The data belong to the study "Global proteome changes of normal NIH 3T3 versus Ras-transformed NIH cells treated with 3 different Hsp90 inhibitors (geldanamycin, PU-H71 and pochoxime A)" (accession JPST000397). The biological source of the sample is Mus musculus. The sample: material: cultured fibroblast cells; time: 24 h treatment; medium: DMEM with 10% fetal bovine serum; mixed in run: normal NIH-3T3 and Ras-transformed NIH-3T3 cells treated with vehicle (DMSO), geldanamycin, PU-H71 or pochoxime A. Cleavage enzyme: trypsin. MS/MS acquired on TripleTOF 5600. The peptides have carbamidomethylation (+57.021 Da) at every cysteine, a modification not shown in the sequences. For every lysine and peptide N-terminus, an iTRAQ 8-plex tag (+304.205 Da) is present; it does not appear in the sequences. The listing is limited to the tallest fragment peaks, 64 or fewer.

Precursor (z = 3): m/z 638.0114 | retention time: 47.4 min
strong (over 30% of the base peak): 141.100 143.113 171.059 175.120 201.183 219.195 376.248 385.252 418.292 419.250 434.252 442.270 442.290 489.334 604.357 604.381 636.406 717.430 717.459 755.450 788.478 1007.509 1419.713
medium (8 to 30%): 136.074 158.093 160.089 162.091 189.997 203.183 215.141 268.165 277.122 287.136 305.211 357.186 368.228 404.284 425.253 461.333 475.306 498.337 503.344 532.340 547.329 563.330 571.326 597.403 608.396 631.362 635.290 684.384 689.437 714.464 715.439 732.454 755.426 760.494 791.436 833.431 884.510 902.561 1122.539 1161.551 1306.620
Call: ALFPGDSEIDQLFR
ID confidence: strong, 90%
Elemental formula: C80[13C]7H134N21[15N]O26 | Backbone bonds with an ion: 8 of 13 | Observed mass: 1911.012 Da
Identified fragments: 175.120: y1, 563.330: y4, 791.436: y6, 1007.509: y8, 1122.539: y9, 376.248: b1, 489.334: b2, 636.406: b3, 158.093: y1-NH3, 1161.551: y10-H2O, 715.439: b4-H2O, 461.333: a2, 608.396: a3, 305.211: cleaved tag